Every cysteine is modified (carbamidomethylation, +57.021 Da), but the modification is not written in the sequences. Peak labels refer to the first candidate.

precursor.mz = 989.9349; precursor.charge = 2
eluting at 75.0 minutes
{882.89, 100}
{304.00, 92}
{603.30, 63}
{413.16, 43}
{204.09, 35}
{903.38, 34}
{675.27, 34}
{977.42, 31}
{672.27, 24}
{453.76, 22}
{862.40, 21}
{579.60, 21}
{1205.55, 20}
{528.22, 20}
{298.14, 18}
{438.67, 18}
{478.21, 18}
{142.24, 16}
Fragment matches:
603.30: y5
862.40: y8 +MGA
977.42: y9 +D
1205.55: y11 +DI
882.89: y16++
298.14: internal-PAE
675.27: internal-PAEDFD
Best candidate: DVPAEDFDIDMGAPETEK 90%
Modifications: none; Elemental formula: C84H127N19O34S; Monoisotopic mass: 1977.8514 Da; Matched intensity: 46%; Cleavages seen: 5 of 17; From protein: Pcp4a (pcp4a, Q45NF8); Species: Danio rerio; Measured neutral mass: 1977.855 Da

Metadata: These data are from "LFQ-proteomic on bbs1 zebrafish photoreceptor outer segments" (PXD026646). The sample was taken from Danio rerio. Experimental condition: material: photoreceptor outer segments (retina); genotype: wild type sibling; time: adult, 5 months; extract: sucrose gradient enriched outer segments. The proteins underwent trypsin digestion. For these measurements the instrument was Q Exactive HF and fragmentation was done by HCD.